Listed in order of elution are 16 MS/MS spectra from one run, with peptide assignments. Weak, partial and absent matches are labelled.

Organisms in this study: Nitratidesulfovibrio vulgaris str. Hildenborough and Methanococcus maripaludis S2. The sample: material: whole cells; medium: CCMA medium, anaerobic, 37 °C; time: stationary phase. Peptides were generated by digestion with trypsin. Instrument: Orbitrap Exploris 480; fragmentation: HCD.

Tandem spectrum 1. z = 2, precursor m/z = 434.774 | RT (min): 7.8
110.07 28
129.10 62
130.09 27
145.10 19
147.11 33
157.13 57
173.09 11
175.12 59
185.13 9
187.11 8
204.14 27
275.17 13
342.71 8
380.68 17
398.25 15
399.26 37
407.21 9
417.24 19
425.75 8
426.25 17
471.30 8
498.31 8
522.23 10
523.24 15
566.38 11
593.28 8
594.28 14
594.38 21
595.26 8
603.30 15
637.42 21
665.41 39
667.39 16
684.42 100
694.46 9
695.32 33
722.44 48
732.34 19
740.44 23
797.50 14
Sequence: ALGRPVAGK (confident)
Molecular formula: C38H69N13O10
Bond coverage: 6 of 8
Measured neutral mass: 867.533 Da
What each peak is: 129.10: y1-H2O; 130.09: y1-NH3; 147.11: y1; 157.13: a2; 185.13: b2; 187.11: y2-NH3; 204.14: y2; 275.17: y3; 342.71: y7^2+; 398.25: b4; 399.26: y8^2+; 471.30: y5; 566.38: a6; 594.38: b6; 637.42: a7; 665.41: b7; 667.39: y7-NH3; 684.42: y7; 722.44: b8; 797.50: y8

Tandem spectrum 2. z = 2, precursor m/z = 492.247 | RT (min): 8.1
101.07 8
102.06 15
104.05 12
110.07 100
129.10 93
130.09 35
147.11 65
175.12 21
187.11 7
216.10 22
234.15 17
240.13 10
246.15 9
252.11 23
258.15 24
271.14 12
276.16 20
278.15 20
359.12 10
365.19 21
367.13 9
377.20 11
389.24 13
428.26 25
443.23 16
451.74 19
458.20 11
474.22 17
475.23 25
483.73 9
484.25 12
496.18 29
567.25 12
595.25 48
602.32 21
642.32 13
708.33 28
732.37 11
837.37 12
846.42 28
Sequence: HNDEVLEK (confident)
Molecular formula: C41H66N12O16
Bond coverage: 7 of 7
Measured neutral mass: 982.479 Da
What each peak is: 102.06: immonium E; 110.07: immonium H; 129.10: y1-H2O; 130.09: y1-NH3; 147.11: y1; 252.11: b2; 258.15: y2-H2O; 276.16: y2; 367.13: b3; 389.24: y3; 483.73: prec-NH3^2+; 496.18: b4; 567.25: a5; 595.25: b5; 708.33: b6; 837.37: b7; 846.42: y7

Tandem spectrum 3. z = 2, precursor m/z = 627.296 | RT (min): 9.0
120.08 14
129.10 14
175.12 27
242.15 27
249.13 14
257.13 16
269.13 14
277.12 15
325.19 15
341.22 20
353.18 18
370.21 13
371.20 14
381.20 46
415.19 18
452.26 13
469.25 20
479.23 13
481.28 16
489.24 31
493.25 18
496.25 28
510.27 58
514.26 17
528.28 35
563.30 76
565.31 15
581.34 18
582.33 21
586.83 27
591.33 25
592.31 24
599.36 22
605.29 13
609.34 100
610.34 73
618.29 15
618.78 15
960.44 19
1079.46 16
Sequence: FETDAERTER (fairly confident)
Molecular formula: C51H80N16O21
Bond coverage: 3 of 9
Measured neutral mass: 1252.577 Da
What each peak is: 120.08: immonium F; 175.12: y1; 249.13: a2; 277.12: b2; 381.20: y6^2+; 489.24: y8^2+; 618.29: prec-H2O^2+; 618.78: prec-NH3^2+; 960.44: y8-NH3; 1079.46: b9

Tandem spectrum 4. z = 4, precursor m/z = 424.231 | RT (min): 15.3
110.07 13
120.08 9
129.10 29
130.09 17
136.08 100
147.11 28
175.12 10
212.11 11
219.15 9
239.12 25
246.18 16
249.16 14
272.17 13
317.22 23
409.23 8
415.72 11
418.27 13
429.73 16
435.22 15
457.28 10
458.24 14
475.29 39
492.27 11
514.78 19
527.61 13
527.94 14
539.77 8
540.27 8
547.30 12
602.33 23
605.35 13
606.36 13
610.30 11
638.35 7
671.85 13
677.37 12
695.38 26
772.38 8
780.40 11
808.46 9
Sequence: ITHADGKYLGYGTAVK (confident)
Molecular formula: C77H120N20O23
Bond coverage: 10 of 15
Measured neutral mass: 1692.895 Da
What each peak is: 110.07: immonium H; 129.10: y1-H2O; 130.09: y1-NH3; 136.08: immonium Y; 147.11: y1; 239.12: int(TH); 246.18: y2; 317.22: y3; 418.27: y4; 435.22: b8-NH3^2+; 457.28: y5-H2O; 475.29: y5; 527.61: y15^3+; 527.94: y15^3+ isotope; 638.35: y6; 671.85: y13^2+; 677.37: y7-H2O; 695.38: y7; 808.46: y8

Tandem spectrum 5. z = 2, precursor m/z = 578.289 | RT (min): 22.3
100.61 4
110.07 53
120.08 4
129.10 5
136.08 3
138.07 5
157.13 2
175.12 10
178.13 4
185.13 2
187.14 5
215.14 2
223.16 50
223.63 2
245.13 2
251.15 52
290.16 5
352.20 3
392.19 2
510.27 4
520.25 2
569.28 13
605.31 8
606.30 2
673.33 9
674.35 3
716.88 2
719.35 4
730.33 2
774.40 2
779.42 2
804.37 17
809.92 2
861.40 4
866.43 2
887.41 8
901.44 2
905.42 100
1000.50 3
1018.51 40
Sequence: HLTMYTFSR (confident)
Molecular formula: C52H78N14O14S
Bond coverage: 6 of 8
Measured neutral mass: 1154.563 Da
What each peak is: 110.07: immonium H; 120.08: immonium F; 136.08: immonium Y; 175.12: y1; 187.14: int(LT-CO); 215.14: int(LT); 223.16: a2; 245.13: y2-NH3; 251.15: b2; 352.20: b3; 392.19: y3-NH3; 510.27: y4; 569.28: prec-H2O^2+; 673.33: y5; 804.37: y6; 887.41: y7-H2O; 905.42: y7; 1000.50: y8-H2O; 1018.51: y8

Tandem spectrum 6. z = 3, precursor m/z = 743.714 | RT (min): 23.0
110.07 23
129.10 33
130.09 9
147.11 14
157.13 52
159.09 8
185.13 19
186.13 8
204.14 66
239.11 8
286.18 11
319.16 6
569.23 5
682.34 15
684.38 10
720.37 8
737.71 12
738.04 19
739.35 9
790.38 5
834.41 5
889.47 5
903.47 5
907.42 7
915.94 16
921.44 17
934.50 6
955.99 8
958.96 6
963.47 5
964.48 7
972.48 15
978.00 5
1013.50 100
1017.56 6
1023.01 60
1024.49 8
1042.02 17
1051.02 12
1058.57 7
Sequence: AITLYTRDEASGTREVFDGK (fairly confident)
Molecular formula: C96H153N27O34
Bond coverage: 8 of 19
Measured neutral mass: 2228.120 Da
What each peak is: 129.10: y1-H2O; 130.09: y1-NH3; 147.11: y1; 157.13: a2; 185.13: b2; 186.13: y2-H2O; 204.14: y2; 286.18: b3; 319.16: y3; 682.34: y18^3+; 737.71: prec-H2O^3+; 738.04: prec-NH3^3+; 834.41: y15^2+; 907.42: y16-NH3^2+; 915.94: y16^2+; 934.50: b8; 955.99: b17^2+; 963.47: y17-H2O^2+; 972.48: y17^2+; 1013.50: b18^2+; 1023.01: y18^2+; 1042.02: b19^2+

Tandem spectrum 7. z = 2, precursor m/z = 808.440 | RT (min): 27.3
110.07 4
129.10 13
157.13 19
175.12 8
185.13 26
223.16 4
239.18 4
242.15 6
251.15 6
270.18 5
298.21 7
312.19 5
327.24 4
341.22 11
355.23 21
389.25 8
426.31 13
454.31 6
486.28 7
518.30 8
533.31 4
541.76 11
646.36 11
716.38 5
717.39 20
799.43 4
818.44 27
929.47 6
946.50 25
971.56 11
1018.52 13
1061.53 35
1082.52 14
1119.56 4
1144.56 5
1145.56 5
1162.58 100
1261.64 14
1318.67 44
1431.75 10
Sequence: ALLGVTDQTAQETLR (confident)
Molecular formula: C68H118N20O25
Bond coverage: 12 of 14
Measured neutral mass: 1614.865 Da
What each peak is: 157.13: a2; 175.12: y1; 185.13: b2; 270.18: int(LGV); 298.21: b3; 327.24: a4; 355.23: b4; 389.25: y3; 426.31: a5; 454.31: b5; 518.30: y4; 646.36: y5; 716.38: y13^2+; 717.39: y6; 799.43: prec-H2O^2+; 818.44: y7; 929.47: y8-NH3; 946.50: y8; 1061.53: y9; 1144.56: y10-H2O; 1145.56: y10-NH3; 1162.58: y10; 1261.64: y11; 1318.67: y12; 1431.75: y13

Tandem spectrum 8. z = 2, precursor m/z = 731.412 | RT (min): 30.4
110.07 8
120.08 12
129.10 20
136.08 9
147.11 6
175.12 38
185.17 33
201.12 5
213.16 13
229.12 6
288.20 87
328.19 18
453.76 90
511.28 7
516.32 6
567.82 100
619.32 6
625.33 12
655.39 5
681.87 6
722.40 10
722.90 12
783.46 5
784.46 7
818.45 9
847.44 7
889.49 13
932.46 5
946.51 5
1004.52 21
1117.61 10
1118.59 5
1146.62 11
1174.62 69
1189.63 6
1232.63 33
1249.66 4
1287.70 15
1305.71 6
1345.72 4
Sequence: VIDLDAYRVELR (confident)
Molecular formula: C65H108N18O20
Bond coverage: 8 of 11
Measured neutral mass: 1460.809 Da
What each peak is: 136.08: immonium Y; 175.12: y1; 185.17: a2; 201.12: int(ID-CO); 213.16: b2; 229.12: int(ID); 288.20: y2; 328.19: b3; 453.76: y7^2+; 511.28: y8^2+; 516.32: y4; 567.82: y9^2+; 625.33: y10^2+; 655.39: y5-NH3; 681.87: y11^2+; 722.40: prec-H2O^2+; 722.90: prec-H2O^2+ isotope; 818.45: y6-NH3; 889.49: y7-NH3; 946.51: b8; 1004.52: y8-NH3; 1117.61: y9-NH3; 1146.62: a10; 1174.62: b10; 1232.63: y10-NH3; 1249.66: y10; 1287.70: b11; 1345.72: y11-NH3

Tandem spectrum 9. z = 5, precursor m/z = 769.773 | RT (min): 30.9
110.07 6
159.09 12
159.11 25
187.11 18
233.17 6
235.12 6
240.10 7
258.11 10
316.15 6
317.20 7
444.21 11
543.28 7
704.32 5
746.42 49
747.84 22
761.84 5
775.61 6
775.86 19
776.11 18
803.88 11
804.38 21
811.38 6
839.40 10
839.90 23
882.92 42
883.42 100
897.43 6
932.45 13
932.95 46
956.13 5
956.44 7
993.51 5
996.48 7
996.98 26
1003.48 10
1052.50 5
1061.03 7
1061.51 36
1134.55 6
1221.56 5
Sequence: IFLTRDPHMAIDGAHYVNTDVWASMGQEEEQKR (tentative)
Measured neutral mass: 3843.829 Da
What each peak is: 110.07: immonium H; 159.09: immonium W; 233.17: a2; 543.28: y4-NH3; 746.42: b6; 897.43: y15^2+; 1003.48: y8; 1134.55: b20^2+; 1221.56: y10

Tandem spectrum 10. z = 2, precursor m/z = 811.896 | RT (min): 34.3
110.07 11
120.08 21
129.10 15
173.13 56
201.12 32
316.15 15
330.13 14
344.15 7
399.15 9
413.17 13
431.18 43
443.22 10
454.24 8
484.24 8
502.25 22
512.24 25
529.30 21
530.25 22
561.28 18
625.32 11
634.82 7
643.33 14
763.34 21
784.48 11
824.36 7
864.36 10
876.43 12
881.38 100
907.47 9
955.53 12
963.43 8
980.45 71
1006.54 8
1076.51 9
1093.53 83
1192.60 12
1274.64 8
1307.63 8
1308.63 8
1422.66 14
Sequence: SLDDVLVGRFGDSNE (confident)
Molecular formula: C68H107N19O27
Bond coverage: 9 of 14
Measured neutral mass: 1621.777 Da
What each peak is: 120.08: immonium F; 173.13: a2; 201.12: b2; 316.15: b3; 330.13: int(DDV); 344.15: int(LDD); 413.17: b4-H2O; 431.18: b4; 443.22: int(LDDV); 502.25: a5; 512.24: b5-H2O; 530.25: b5; 625.32: b6-H2O; 643.33: b6; 824.36: y7; 864.36: y8-NH3; 881.38: y8; 955.53: b9; 963.43: y9-NH3; 980.45: y9; 1076.51: y10-NH3; 1093.53: y10; 1192.60: y11; 1274.64: b12; 1307.63: y12; 1422.66: y13
Probable co-eluting peptide: LHERLEEVFDSGFLSDGPMTR [z=3] - 561.28: y5; 763.34: y7; 876.43: y8; 907.47: b7; 1006.54: b8

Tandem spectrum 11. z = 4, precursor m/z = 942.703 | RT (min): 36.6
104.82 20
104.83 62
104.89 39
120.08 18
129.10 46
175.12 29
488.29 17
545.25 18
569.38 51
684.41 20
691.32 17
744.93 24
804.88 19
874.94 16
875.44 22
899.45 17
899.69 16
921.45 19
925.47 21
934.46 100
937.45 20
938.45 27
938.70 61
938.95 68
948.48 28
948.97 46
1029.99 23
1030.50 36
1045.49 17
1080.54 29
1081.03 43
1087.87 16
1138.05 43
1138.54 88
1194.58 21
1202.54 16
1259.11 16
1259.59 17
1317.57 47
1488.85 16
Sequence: SSGFEKEETKEQIDTYFNGIDRDFQVTDEALR (fairly confident)
Molecular formula: C163H247N43O60
Bond coverage: 8 of 31
Measured neutral mass: 3766.783 Da
What each peak is: 120.08: immonium F; 175.12: y1; 488.29: y4; 804.88: b14^2+; 874.94: y15^2+; 938.45: prec-NH3^4+; 938.70: prec-NH3^4+ isotope; 938.95: prec-NH3^4+ 2nd isotope; 948.48: y16^2+; 948.97: y16^2+ isotope; 1029.99: y17^2+; 1030.50: y17^2+ isotope; 1080.54: y18^2+; 1081.03: y18^2+ isotope; 1138.05: y19^2+; 1194.58: y20^2+

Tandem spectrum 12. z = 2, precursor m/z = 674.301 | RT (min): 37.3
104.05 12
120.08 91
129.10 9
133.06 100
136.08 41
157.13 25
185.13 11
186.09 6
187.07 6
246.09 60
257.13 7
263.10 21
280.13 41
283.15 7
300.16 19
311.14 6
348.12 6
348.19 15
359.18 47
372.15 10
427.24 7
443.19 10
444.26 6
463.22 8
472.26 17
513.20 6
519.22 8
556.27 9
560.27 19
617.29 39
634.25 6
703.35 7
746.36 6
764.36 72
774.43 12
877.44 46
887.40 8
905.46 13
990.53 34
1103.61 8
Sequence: AIDAGQFDSYFN (confident)
Molecular formula: C61H82N14O21
Bond coverage: 7 of 11
Measured neutral mass: 1346.587 Da
What each peak is: 120.08: immonium F; 133.06: y1; 136.08: immonium Y; 157.13: a2; 185.13: b2; 186.09: int(GQ); 187.07: int(DA); 257.13: int(AGQ); 263.10: y2-NH3; 280.13: y2; 283.15: int(YF-CO); 300.16: b3; 311.14: int(YF); 372.15: int(DAGQ); 443.19: y3; 513.20: y4-NH3; 556.27: b6; 703.35: b7; 887.40: b9-H2O

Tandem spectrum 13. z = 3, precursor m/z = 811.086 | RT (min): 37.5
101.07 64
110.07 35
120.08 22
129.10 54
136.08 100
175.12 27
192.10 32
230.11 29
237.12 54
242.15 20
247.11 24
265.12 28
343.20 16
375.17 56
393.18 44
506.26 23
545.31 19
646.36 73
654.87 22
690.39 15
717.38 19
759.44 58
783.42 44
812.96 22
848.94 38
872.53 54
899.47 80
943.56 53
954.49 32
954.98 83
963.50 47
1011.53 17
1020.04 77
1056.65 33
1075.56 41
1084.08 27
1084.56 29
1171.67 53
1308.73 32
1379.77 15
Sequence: YTQLQTMGEAHDLALLTEQIR (confident)
Molecular formula: C105H171N29O35S
Bond coverage: 16 of 20
Measured neutral mass: 2430.236 Da
What each peak is: 101.07: immonium Q; 110.07: immonium H; 136.08: immonium Y; 175.12: y1; 230.11: int(TQ); 237.12: a2; 242.15: int(QL); 247.11: b2-H2O; 265.12: b2; 343.20: int(TQL); 375.17: b3-H2O; 393.18: b3; 506.26: b4; 545.31: y4; 646.36: y5; 654.87: y11^2+; 690.39: y12^2+; 759.44: y6; 783.42: y14^2+; 848.94: y15^2+; 872.53: y7; 899.47: y16^2+; 943.56: y8; 954.49: y17-H2O^2+; 954.98: y17-NH3^2+; 963.50: y17^2+; 1011.53: y18-NH3^2+; 1020.04: y18^2+; 1056.65: y9; 1075.56: y19-NH3^2+; 1084.08: y19^2+; 1171.67: y10; 1308.73: y11; 1379.77: y12

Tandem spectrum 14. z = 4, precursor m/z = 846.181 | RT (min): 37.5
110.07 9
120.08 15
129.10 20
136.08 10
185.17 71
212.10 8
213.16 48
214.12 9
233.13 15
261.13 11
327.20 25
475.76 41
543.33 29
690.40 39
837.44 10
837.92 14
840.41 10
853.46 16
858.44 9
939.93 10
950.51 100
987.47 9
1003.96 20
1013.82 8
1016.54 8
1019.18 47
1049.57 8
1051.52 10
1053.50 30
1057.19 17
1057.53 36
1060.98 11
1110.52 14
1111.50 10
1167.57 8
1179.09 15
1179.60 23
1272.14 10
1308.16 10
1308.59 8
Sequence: IVNPGGTEAWGWGKNVHGLDDEVPYFGITPR (fairly confident)
Molecular formula: C155H225N41O45
Bond coverage: 11 of 30
Measured neutral mass: 3380.695 Da
What each peak is: 110.07: immonium H; 120.08: immonium F; 136.08: immonium Y; 185.17: a2; 212.10: int(NP); 213.16: b2; 214.12: int(VN); 233.13: int(PY-CO); 261.13: int(PY); 327.20: b3; 475.76: y8^2+; 543.33: y5; 690.40: y6; 853.46: y7; 858.44: y15^2+; 950.51: y8; 1019.18: y28^3+; 1049.57: y9; 1057.19: y29^3+; 1057.53: y19^2+; 1179.09: y21^2+; 1179.60: y21^2+ isotope; 1272.14: y22^2+; 1308.59: b13-NH3

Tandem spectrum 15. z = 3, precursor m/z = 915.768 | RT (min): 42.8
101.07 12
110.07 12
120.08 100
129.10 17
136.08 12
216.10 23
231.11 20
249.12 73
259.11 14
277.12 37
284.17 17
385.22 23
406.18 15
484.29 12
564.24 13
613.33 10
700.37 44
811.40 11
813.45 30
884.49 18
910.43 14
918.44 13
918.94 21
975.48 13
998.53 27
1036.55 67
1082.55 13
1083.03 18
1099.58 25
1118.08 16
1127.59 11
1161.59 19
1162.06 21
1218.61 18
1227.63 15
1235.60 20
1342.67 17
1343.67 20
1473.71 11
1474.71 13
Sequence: EFFGTSQLSQFMDQTNALSEVTHK (confident)
Molecular formula: C120H181N31O41S
Bond coverage: 14 of 23
Measured neutral mass: 2744.282 Da
What each peak is: 101.07: immonium Q; 110.07: immonium H; 120.08: immonium F; 129.10: y1-H2O; 216.10: int(SQ); 249.12: a2; 259.11: b2-H2O; 277.12: b2; 284.17: y2; 385.22: y3; 406.18: b3-H2O; 484.29: y4; 564.24: b5-H2O; 613.33: y5; 700.37: y6; 813.45: y7; 884.49: y8; 910.43: b8; 918.44: y16^2+; 918.94: y16^2+ isotope; 998.53: y9; 1082.55: y10-NH3; 1099.58: y10; 1227.63: y11; 1342.67: y12; 1343.67: y12 isotope; 1473.71: y13; 1474.71: y13 isotope

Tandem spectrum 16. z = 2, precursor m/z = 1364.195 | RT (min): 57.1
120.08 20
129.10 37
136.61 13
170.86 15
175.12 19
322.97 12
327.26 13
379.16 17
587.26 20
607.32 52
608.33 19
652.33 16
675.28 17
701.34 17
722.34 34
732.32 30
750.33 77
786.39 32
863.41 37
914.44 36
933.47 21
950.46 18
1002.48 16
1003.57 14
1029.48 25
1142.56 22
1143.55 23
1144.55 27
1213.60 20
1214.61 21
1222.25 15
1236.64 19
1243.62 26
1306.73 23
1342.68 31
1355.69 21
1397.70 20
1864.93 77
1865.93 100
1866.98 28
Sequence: AIEESGYIPGAEIALAIDAAASEFYR (fairly confident)
Molecular formula: C123H187N29O41
Bond coverage: 10 of 25
Measured neutral mass: 2726.375 Da
What each peak is: 120.08: immonium F; 175.12: y1; 587.26: b6; 701.34: y5; 722.34: a7; 732.32: b7-H2O; 750.33: b7; 863.41: b8; 914.44: y8; 1029.48: y9; 1142.56: y10; 1213.60: y11; 1214.61: y11 isotope; 1355.69: prec-NH3^2+; 1397.70: y13; 1864.93: y18; 1865.93: y18 isotope; 1866.98: b19-H2O